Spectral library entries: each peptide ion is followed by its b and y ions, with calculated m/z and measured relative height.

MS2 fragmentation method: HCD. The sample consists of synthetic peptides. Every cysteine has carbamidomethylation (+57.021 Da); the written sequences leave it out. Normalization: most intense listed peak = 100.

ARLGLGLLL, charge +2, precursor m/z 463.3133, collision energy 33
```
m_z:681.441 relInt:100 label:b7
m_z:568.357 relInt:38 label:b6
m_z:794.525 relInt:25 label:b8
m_z:132.102 relInt:22 label:y1
m_z:245.186 relInt:17 label:y2
m_z:511.335 relInt:4 label:b5
m_z:341.224 relInt:3 label:b7(2+)
m_z:341.230 relInt:3 label:b3
m_z:398.251 relInt:2 label:b4
m_z:228.146 relInt:1 label:b2
m_z:284.682 relInt:1 label:b6(2+)
m_z:256.171 relInt:1 label:b5(2+)
m_z:397.766 relInt:1 label:b8(2+)
```

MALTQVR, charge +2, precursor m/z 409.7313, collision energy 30
```
m_z:616.378 relInt:100 label:y5
m_z:687.415 relInt:87 label:y6
m_z:503.294 relInt:63 label:y4
m_z:203.085 relInt:33 label:b2
m_z:175.119 relInt:15 label:y1
m_z:402.246 relInt:13 label:y3
m_z:274.187 relInt:5 label:y2
m_z:316.169 relInt:4 label:b3
m_z:308.692 relInt:1 label:y5(2+)
m_z:252.150 relInt:1 label:y4(2+)
```

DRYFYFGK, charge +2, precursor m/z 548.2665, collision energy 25
```
m_z:490.753 relInt:100 label:y7(2+)
m_z:204.134 relInt:50 label:y2
m_z:892.399 relInt:42 label:b6
m_z:745.330 relInt:35 label:b5
m_z:949.420 relInt:32 label:b7
m_z:147.113 relInt:22 label:y1
m_z:351.203 relInt:22 label:y3
m_z:582.267 relInt:13 label:b4
m_z:514.266 relInt:8 label:y4
m_z:824.398 relInt:7 label:y6
m_z:272.135 relInt:4 label:b2
m_z:661.334 relInt:3 label:y5
m_z:435.199 relInt:2 label:b3
m_z:446.703 relInt:1 label:b6(2+)
m_z:475.214 relInt:1 label:b7(2+)
m_z:373.169 relInt:1 label:b5(2+)
```

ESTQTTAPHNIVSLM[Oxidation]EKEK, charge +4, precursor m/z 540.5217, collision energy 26
```
m_z:571.966 relInt:100 label:y15(3+)
m_z:720.879 relInt:69 label:y12(2+)
m_z:538.284 relInt:65 label:y14(3+)
m_z:480.922 relInt:63 label:y12(3+)
m_z:504.601 relInt:54 label:y13(3+)
m_z:756.398 relInt:30 label:y13(2+)
m_z:857.446 relInt:18 label:y15(2+)
m_z:448.571 relInt:16 label:y11(3+)
m_z:880.444 relInt:15 label:y7
m_z:648.335 relInt:15 label:y17(3+)
m_z:806.922 relInt:14 label:y14(2+)
m_z:680.328 relInt:13 label:y5
m_z:672.353 relInt:12 label:y11(2+)
m_z:603.824 relInt:11 label:y10(2+)
m_z:614.652 relInt:10 label:y16(3+)
m_z:490.260 relInt:9 label:y8(2+)
m_z:147.113 relInt:8 label:y1
m_z:533.293 relInt:8 label:y4
m_z:979.513 relInt:8 label:y8
m_z:217.082 relInt:4 label:b2
m_z:440.726 relInt:4 label:y7(2+)
m_z:397.210 relInt:3 label:y6(2+)
m_z:677.346 relInt:3 label:y18(3+)
m_z:404.250 relInt:2 label:y3
```

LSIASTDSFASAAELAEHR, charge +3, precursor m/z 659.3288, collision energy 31
```
m_z:831.890 relInt:100 label:y16(2+)
m_z:201.123 relInt:92 label:b2
m_z:796.371 relInt:83 label:y15(2+)
m_z:983.490 relInt:65 label:y9
m_z:1054.528 relInt:54 label:y10
m_z:825.421 relInt:47 label:y7
m_z:896.458 relInt:44 label:y8
m_z:754.384 relInt:41 label:y6
m_z:175.119 relInt:41 label:y1
m_z:931.948 relInt:34 label:y18(2+)
m_z:512.258 relInt:33 label:y4
m_z:888.432 relInt:31 label:y17(2+)
m_z:752.855 relInt:24 label:y14(2+)
m_z:625.342 relInt:24 label:y5
m_z:314.207 relInt:21 label:b3
m_z:644.818 relInt:19 label:y12(2+)
m_z:1288.628 relInt:16 label:y12
m_z:1201.596 relInt:15 label:y11
m_z:312.178 relInt:14 label:y2
m_z:601.302 relInt:14 label:y11(2+)
m_z:441.220 relInt:13 label:y3
m_z:527.767 relInt:12 label:y10(2+)
m_z:385.245 relInt:12 label:b4
m_z:702.331 relInt:11 label:y13(2+)
```

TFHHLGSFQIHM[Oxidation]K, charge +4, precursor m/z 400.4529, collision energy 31
```
m_z:431.207 relInt:100 label:y3
m_z:294.148 relInt:70 label:y2
m_z:544.291 relInt:54 label:y4
m_z:386.182 relInt:29 label:b3
m_z:390.693 relInt:27 label:b7(2+)
m_z:672.350 relInt:25 label:y5
m_z:450.896 relInt:24 label:y11(3+)
m_z:607.311 relInt:23 label:y10(2+)
m_z:482.239 relInt:23 label:y8(2+)
m_z:147.113 relInt:22 label:y1
m_z:523.241 relInt:21 label:b4
m_z:538.781 relInt:15 label:y9(2+)
m_z:410.213 relInt:14 label:y6(2+)
m_z:405.210 relInt:13 label:y10(3+)
m_z:216.107 relInt:13 label:y3(2+)
m_z:780.379 relInt:12 label:b7
m_z:249.123 relInt:11 label:b2
m_z:464.227 relInt:11 label:b8(2+)
m_z:272.649 relInt:10 label:y4(2+)
m_z:453.729 relInt:10 label:y7(2+)
m_z:819.418 relInt:10 label:y6
m_z:528.257 relInt:9 label:b9(2+)
m_z:963.472 relInt:9 label:y8
m_z:636.325 relInt:9 label:b5
m_z:347.177 relInt:5 label:b6(2+)
m_z:927.447 relInt:5 label:b8
m_z:499.919 relInt:4 label:y12(3+)
m_z:653.328 relInt:4 label:b11(2+)
m_z:390.201 relInt:4 label:b10(3+)
m_z:318.666 relInt:3 label:b5(2+)
m_z:262.124 relInt:3 label:b4(2+)
```

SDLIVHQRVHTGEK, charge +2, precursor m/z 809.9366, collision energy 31
```
m_z:316.150 relInt:100 label:b3
m_z:708.907 relInt:76 label:y12(2+)
m_z:1091.570 relInt:73 label:y9
m_z:736.884 relInt:71 label:b13(2+)
m_z:434.225 relInt:55 label:y4
m_z:1190.639 relInt:54 label:y10
m_z:546.289 relInt:53 label:y9(2+)
m_z:429.234 relInt:47 label:b4
m_z:595.823 relInt:36 label:y10(2+)
m_z:954.512 relInt:32 label:y8
m_z:571.283 relInt:32 label:y5
m_z:333.177 relInt:29 label:y3
m_z:1185.649 relInt:21 label:b10
m_z:826.453 relInt:20 label:y7
m_z:652.365 relInt:20 label:y11(2+)
m_z:949.521 relInt:18 label:b8
m_z:793.420 relInt:18 label:b7
m_z:665.362 relInt:14 label:b6
m_z:593.328 relInt:14 label:b10(2+)
m_z:1048.590 relInt:14 label:b9
```

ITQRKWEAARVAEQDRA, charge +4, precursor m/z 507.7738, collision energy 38
```
m_z:639.001 relInt:100 label:y16(3+)
m_z:605.319 relInt:27 label:y15(3+)
m_z:543.786 relInt:16 label:y10(2+)
m_z:608.307 relInt:12 label:y11(2+)
m_z:508.268 relInt:10 label:y9(2+)
m_z:701.347 relInt:8 label:y12(2+)
m_z:765.395 relInt:7 label:y13(2+)
m_z:562.633 relInt:5 label:y14(3+)
m_z:788.390 relInt:4 label:y7
m_z:507.280 relInt:3 label:b8(2+)
m_z:689.321 relInt:3 label:y6
m_z:472.749 relInt:2 label:y8(2+)
m_z:215.139 relInt:2 label:b2
m_z:407.240 relInt:1 label:b6(2+)
```

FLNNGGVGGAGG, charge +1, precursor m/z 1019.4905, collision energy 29
```
m_z:531.252 relInt:100 label:y8
m_z:759.338 relInt:79 label:y10
m_z:318.141 relInt:77 label:y5
m_z:702.357 relInt:67 label:b7
m_z:474.231 relInt:66 label:y7
m_z:375.203 relInt:65 label:b3
m_z:417.209 relInt:64 label:y6
m_z:603.289 relInt:58 label:b6
m_z:645.295 relInt:57 label:y9
m_z:887.437 relInt:52 label:b10
m_z:546.267 relInt:50 label:b5
m_z:489.246 relInt:40 label:b4
m_z:261.160 relInt:37 label:b2
m_z:816.400 relInt:26 label:b9
m_z:261.119 relInt:19 label:y4
m_z:944.458 relInt:17 label:b11
m_z:204.098 relInt:12 label:y3
m_z:133.061 relInt:8 label:y2
```

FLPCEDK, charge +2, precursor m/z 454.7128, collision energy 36
```
m_z:648.266 relInt:100 label:y5
m_z:551.213 relInt:62 label:y4
m_z:324.637 relInt:28 label:y5(2+)
m_z:262.140 relInt:26 label:y2
m_z:391.182 relInt:20 label:y3
m_z:147.113 relInt:17 label:y1
m_z:261.160 relInt:8 label:b2
```

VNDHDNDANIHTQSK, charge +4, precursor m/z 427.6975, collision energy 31
```
m_z:536.905 relInt:100 label:y14(3+)
m_z:600.310 relInt:66 label:y5
m_z:463.251 relInt:53 label:y4
m_z:498.890 relInt:43 label:y13(3+)
m_z:449.741 relInt:35 label:y8(2+)
m_z:460.548 relInt:34 label:y12(3+)
m_z:300.659 relInt:24 label:y5(2+)
m_z:713.394 relInt:20 label:y6
m_z:147.113 relInt:19 label:y1
m_z:234.145 relInt:18 label:y2
m_z:362.203 relInt:12 label:y3
m_z:690.319 relInt:12 label:y12(2+)
m_z:621.789 relInt:12 label:y11(2+)
m_z:414.222 relInt:12 label:y7(2+)
m_z:507.254 relInt:11 label:y9(2+)
m_z:827.437 relInt:9 label:y7
m_z:564.276 relInt:9 label:y10(2+)
m_z:357.201 relInt:6 label:y6(2+)
m_z:233.606 relInt:5 label:b4(2+)
```